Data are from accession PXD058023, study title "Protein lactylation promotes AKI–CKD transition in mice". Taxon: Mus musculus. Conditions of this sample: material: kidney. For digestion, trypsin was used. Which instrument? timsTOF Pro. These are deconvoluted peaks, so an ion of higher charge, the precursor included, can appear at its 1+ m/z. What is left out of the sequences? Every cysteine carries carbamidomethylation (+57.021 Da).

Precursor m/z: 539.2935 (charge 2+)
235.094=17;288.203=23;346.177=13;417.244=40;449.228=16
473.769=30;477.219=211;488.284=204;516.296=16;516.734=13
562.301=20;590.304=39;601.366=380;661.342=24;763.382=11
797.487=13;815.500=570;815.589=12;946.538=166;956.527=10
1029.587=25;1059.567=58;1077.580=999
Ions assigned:
- y2 +IR, 288.203
- y3 +E, 417.244
- y4 +A, 488.284
- y5 +I, 601.366
- y6 +K[hydroxyisobutyryl], 815.500
- y7 +M, 946.538
- y7++, 473.769
- b3 +MMK[hydroxyisobutyryl], 477.219
- b4 +I, 590.304
- b5 +A, 661.342
- y6-H2O, 797.487
- a2, 235.094
- a3, 449.228
- precursor, 1077.580
- int(MK[hydroxyisobutyryl]), 346.177
Peptide matches:
1) MMK[hydroxyisobutyryl]IAEIR, probability 90%
Chemical formula: C46H84N12O13S2
Calculated monoisotopic mass: 1076.5722 Da
Intensity explained: 94%
Backbone bonds with an ion: 6 of 7
Taxon: Mus musculus
Neutral mass: 1076.572 Da
Residues the ladder does not order: I7-R8